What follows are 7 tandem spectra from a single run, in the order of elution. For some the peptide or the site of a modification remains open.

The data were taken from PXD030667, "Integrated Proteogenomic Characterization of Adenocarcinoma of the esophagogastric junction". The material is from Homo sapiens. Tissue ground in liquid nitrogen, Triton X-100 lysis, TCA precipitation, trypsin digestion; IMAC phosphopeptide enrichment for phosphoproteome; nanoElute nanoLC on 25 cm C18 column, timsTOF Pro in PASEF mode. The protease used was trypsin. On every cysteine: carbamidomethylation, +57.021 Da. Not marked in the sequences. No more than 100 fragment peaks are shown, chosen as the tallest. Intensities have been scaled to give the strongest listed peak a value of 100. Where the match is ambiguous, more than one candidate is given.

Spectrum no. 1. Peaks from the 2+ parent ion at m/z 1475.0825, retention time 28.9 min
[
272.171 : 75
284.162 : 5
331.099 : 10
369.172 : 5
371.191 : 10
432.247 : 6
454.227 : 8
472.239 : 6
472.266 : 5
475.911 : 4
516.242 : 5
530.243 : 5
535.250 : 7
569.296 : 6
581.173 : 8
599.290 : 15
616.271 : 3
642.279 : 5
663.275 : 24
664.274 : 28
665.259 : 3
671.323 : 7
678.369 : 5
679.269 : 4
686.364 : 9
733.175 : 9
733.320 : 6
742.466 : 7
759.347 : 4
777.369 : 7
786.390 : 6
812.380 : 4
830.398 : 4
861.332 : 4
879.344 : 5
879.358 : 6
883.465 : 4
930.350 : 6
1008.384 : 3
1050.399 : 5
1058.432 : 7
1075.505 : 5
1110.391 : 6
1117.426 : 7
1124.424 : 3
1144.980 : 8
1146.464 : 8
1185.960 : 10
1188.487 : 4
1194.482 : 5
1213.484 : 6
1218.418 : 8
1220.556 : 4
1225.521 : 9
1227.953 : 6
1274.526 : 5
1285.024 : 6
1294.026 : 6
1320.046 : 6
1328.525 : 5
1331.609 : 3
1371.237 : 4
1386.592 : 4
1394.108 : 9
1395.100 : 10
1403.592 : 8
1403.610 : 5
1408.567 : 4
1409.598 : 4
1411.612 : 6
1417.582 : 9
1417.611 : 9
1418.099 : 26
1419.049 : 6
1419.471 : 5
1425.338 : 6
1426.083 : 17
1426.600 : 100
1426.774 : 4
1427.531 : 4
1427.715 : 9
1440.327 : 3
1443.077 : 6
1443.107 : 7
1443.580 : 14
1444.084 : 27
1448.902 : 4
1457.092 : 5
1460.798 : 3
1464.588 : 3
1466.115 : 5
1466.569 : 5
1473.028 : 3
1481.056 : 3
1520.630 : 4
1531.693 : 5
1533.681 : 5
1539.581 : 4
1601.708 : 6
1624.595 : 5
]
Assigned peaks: y2 at 272.171 | y4 at 516.242 | y5 at 663.275 | y7 at 879.358 | y8 at 1008.384 | b8 at 830.398 | b12 at 1331.609 | b14 at 1531.693 | y7-H2O at 861.332 | y9-CH4SO at 1058.432 | y20-H3PO4^2 at 1144.980 | b3-H2O at 284.162 | p-H3PO4^2 at 1426.083 | p-CH4SO^2 at 1443.077 | p-NH3^2 at 1466.569 | p-CH4SO^2+i at 1443.580 | p-CH4SO^2+2i at 1444.084
Proposed peptides:
1) LTSCTPGLEDEKEAS(ph)ENETDM(ox)EDPR, 85%
Modifications: phosphorylation on S15 and oxidation on M21 | Formula: C113H182N31O55PS2 | Share of listed intensity explained: 26%

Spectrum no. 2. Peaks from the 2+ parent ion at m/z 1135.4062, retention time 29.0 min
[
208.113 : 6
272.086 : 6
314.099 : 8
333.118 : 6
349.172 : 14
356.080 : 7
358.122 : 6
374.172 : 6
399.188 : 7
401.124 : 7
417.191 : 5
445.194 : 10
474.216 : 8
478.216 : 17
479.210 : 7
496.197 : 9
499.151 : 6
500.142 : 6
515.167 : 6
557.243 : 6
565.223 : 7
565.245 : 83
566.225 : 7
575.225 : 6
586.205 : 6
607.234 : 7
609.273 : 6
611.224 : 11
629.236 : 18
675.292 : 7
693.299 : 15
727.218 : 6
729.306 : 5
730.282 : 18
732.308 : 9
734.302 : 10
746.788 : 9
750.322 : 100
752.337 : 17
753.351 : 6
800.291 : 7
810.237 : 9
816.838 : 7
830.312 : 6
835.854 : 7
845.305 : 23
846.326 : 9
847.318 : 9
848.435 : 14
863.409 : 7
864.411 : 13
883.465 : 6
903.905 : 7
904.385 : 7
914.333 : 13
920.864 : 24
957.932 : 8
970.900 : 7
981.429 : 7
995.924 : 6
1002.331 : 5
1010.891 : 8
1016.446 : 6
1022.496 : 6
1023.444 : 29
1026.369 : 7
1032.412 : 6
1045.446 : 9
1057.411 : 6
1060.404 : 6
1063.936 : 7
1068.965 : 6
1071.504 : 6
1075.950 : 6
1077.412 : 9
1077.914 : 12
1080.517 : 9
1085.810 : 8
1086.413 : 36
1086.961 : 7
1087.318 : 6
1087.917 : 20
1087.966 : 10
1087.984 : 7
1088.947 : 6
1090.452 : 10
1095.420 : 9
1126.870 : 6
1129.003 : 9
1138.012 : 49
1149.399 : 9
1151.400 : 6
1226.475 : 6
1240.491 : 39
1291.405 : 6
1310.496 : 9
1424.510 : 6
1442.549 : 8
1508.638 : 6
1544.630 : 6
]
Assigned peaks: y3 at 349.172 | y4 at 478.216 | y5 at 565.245 | y6 at 693.299 | y7 at 750.322 | y8 at 863.409 | y9 at 1023.444 | y11 at 1240.491 | y13 at 1442.549 | b4 at 445.194 | b6 at 727.218 | y6-H2O at 675.292 | y7-H2O at 732.308 | y12-NH3 at 1310.496 | y17-H3PO4^2 at 920.864 | b3-H2O at 314.099 | b6-H3PO4 at 629.236 | b7-H3PO4 at 730.282 | b8-H3PO4 at 845.305 | b11-H3PO4 at 1149.399 | p-H3PO4^2 at 1086.413
Proposed peptides:
1) DSELS(ph)DTDSGCCLGQSESDK, 95%
Modifications: phosphorylation on S5 | Formula: C82H133N24O45PS2 | Share of listed intensity explained: 44%

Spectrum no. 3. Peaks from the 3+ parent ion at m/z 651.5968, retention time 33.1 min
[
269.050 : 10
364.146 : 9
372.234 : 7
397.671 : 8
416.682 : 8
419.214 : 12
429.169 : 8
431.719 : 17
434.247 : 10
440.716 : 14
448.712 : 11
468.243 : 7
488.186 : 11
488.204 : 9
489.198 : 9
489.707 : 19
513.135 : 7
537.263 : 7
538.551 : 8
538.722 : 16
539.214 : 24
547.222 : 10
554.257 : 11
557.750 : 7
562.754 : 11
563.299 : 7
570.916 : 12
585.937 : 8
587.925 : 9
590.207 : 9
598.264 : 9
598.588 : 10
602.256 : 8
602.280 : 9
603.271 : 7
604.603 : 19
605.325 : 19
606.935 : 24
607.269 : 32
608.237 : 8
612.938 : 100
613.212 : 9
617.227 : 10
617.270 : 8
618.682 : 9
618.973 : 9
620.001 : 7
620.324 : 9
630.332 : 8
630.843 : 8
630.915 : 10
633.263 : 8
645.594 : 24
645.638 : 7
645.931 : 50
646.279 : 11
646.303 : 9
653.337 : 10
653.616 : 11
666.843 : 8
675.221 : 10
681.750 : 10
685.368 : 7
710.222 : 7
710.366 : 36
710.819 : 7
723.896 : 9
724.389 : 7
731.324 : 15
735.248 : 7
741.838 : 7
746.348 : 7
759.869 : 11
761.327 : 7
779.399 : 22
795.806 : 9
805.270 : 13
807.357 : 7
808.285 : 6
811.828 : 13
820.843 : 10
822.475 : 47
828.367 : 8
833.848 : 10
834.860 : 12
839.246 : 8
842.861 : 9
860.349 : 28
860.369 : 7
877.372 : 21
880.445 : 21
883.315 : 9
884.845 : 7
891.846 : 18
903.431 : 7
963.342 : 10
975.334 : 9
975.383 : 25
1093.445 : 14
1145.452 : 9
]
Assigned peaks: y5 at 563.299 | y6 at 710.366 | y7 at 877.372 | y8^2 at 489.707 | y9 at 1093.445 | y9^2 at 547.222 | y13^2 at 811.828 | y14^2 at 891.846 | b5 at 602.280 | b6 at 731.324 | b7 at 860.349 | b8 at 975.383 | b8^2 at 488.204 | b9^2 at 538.722 | y7-H3PO4 at 779.399 | y8-H3PO4 at 880.445 | y8-H3PO4^2 at 440.716 | y10-H3PO4^2 at 562.754 | y14-H3PO4^2 at 842.861 | b10-H3PO4 at 1145.452 | b10-H2O^2 at 613.212 | p-H2O^3 at 645.594 | p-NH3^3 at 645.931
Proposed peptides:
1) GLCRDEEDTS(ph)FESLSK, 85%
2) GLCRDEEDTSFES(ph)LSK, 10%
Modifications: phosphorylation on S10 | Formula: C76H122N21O35PS | Share of listed intensity explained: 32%

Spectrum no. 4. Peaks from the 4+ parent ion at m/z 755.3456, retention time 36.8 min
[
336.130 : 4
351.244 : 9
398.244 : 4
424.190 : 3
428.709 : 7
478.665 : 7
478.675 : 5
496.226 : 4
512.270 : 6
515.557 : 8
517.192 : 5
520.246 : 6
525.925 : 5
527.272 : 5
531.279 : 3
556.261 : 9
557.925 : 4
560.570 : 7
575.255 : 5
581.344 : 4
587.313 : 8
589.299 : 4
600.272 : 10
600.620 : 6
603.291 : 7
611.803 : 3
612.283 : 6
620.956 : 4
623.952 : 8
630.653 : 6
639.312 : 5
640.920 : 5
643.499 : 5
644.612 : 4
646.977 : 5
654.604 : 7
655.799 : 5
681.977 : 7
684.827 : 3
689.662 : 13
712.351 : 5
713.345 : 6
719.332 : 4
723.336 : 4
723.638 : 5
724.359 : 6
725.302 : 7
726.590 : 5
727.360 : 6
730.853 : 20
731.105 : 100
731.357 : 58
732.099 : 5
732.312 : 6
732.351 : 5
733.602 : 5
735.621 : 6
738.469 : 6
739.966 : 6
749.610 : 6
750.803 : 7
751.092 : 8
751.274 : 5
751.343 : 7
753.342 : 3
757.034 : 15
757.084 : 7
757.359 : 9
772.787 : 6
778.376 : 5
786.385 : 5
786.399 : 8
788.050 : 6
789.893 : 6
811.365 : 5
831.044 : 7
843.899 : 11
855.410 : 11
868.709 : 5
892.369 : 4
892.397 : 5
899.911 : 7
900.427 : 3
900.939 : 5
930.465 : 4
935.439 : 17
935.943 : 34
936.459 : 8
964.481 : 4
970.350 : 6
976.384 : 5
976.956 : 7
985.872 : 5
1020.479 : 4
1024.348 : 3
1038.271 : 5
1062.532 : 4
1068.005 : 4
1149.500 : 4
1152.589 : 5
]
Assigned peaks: y4 at 531.279 | y10^2 at 587.313 | y13^2 at 778.376 | y15^2 at 899.911 | y15^3 at 600.272 | y16^2 at 935.439 | y16^3 at 623.952 | b6 at 786.399 | b9 at 1149.500 | b9^2 at 575.255 | b12^2 at 732.312 | y3-H2O at 398.244 | y19-H3PO4^2 at 1068.005 | b7-H3PO4 at 855.410 | p-H3PO4^4 at 730.853 | p-NH3^4 at 751.092 | p-NH3^4+i at 751.343 | y16^2+i at 935.943
Proposed peptides:
1) RLNECIS(ph)PVANEMNHLPAHSHDLQR, 90%
Modifications: phosphorylation on S7 | Formula: C122H197N42O42PS2 | Share of listed intensity explained: 21%

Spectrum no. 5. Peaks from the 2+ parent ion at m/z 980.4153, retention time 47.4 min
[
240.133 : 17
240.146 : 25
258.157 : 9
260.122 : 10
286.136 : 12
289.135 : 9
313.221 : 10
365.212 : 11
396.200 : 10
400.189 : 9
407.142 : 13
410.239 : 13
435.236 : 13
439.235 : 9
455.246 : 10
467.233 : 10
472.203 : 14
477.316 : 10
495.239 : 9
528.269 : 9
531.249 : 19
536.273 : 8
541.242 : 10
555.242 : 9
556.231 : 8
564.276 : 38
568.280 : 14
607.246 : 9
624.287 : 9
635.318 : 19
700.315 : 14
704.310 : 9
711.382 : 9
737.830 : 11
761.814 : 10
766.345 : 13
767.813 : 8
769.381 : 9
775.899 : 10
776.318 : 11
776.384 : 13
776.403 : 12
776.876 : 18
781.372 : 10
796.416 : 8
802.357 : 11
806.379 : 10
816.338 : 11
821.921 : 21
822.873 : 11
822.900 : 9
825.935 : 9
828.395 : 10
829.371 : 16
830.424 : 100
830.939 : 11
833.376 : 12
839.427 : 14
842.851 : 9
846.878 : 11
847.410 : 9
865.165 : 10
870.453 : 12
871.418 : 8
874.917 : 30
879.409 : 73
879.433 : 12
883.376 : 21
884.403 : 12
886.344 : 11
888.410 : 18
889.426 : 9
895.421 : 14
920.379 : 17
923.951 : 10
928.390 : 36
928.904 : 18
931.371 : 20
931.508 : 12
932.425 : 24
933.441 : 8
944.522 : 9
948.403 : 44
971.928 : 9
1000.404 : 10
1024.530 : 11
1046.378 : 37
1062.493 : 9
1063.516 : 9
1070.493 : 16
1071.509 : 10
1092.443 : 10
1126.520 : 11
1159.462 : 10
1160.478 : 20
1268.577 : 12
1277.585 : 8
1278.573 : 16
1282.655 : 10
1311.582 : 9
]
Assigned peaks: y3 at 435.236 | y4 at 564.276 | y5 at 635.318 | y8 at 1046.378 | y9 at 1159.462 | y2-CH4SO at 258.157 | y7-H3PO4 at 833.376 | y8-H3PO4 at 948.403 | y9-H3PO4^2 at 531.249 | y15-H2O^2 at 886.344
Proposed peptides:
1) GIGLDESELDS(ph)EAELM(ox)R, 90%
Modifications: phosphorylation on S11 and oxidation on M16 | Formula: C76H127N20O36PS | Share of listed intensity explained: 14%

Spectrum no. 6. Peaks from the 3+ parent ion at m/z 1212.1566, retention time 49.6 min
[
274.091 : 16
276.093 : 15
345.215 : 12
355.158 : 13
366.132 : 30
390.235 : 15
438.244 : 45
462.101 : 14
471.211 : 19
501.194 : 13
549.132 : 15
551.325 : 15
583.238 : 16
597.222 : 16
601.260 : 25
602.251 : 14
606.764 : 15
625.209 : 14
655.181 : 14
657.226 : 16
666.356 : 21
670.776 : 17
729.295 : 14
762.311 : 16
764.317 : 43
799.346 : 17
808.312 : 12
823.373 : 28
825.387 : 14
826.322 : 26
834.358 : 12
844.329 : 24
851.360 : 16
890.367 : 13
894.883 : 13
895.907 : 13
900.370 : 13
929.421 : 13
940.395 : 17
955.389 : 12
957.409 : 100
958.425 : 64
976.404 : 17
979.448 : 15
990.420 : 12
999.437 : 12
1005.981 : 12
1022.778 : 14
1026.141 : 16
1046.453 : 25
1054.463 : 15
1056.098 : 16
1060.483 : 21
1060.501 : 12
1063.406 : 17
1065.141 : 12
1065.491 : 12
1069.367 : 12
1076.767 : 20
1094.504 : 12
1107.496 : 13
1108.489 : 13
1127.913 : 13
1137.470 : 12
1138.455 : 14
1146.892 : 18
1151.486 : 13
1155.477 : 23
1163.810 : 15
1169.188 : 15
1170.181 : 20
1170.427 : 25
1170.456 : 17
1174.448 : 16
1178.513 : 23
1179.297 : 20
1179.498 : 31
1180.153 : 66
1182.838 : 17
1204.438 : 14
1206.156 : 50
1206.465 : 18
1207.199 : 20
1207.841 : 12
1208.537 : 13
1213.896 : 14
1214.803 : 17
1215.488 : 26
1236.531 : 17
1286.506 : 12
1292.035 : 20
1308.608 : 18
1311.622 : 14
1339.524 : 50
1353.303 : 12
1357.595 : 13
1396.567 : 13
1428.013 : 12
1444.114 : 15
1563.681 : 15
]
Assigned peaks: y4 at 438.244 | y5 at 551.325 | y6 at 666.356 | y12^2 at 670.776 | y14^2 at 799.346 | y24^2 at 1339.524 | b5 at 471.211 | b7 at 729.295 | b8 at 844.329 | b9 at 957.409 | b10 at 1054.463 | y16-H2O^2 at 890.367 | y18-H2O^2 at 976.404 | b6-NH3 at 583.238 | b8-H2O at 826.322 | b9-NH3 at 940.395 | a9 at 929.421 | p-H3PO4^3 at 1179.498 | p-H2O^3 at 1206.156 | p-NH3^3 at 1206.465
Proposed peptides:
1) GAVENEEDLPELS(ph)DSGDEAAWEDEDDADLPHGK, 50%
2) GAVENEEDLPELSDS(ph)GDEAAWEDEDDADLPHGK, 40%

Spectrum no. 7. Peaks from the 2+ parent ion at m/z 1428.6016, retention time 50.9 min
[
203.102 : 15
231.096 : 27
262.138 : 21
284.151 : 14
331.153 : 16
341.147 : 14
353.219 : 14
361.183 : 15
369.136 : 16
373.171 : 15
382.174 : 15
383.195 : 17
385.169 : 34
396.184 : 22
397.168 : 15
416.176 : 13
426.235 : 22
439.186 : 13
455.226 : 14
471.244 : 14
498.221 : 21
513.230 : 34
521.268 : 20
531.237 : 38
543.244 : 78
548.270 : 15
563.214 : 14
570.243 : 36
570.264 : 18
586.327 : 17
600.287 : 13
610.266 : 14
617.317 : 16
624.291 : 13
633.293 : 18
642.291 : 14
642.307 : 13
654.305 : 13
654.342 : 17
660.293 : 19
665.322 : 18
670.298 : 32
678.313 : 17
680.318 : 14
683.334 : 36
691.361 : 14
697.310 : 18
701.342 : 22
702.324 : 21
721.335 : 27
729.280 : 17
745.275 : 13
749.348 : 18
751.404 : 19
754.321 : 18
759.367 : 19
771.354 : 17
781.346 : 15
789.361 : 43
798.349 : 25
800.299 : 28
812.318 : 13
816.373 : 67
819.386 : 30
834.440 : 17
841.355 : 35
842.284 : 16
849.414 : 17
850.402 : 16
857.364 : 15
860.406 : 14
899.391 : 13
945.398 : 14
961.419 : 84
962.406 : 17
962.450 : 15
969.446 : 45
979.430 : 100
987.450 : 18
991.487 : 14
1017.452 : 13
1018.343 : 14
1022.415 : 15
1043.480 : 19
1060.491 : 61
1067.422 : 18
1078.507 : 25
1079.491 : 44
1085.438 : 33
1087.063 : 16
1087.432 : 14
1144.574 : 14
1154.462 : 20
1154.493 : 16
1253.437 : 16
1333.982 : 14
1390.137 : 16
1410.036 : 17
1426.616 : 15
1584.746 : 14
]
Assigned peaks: y2 at 262.138 | y6 at 800.299 | y9 at 1085.438 | b2 at 231.096 | b5 at 531.237 | b7 at 701.342 | b8 at 816.373 | b9 at 979.430 | b10 at 1078.507 | y3-H2O at 373.171 | y6-H3PO4 at 702.324 | y7-H3PO4 at 789.361 | y9-H3PO4 at 987.450 | y9-H2O at 1067.422 | y10-H3PO4 at 1154.462 | b4-H2O at 385.169 | b5-H2O at 513.230 | b6-H2O at 570.243 | b7-H2O at 683.334 | b9-H2O at 961.419 | b9-NH3 at 962.406 | b10-H2O at 1060.491 | a2 at 203.102
Proposed peptides:
1) TEATQGLDYVPSAGTIS(ph)PTSS(ph)LEEDK, 80%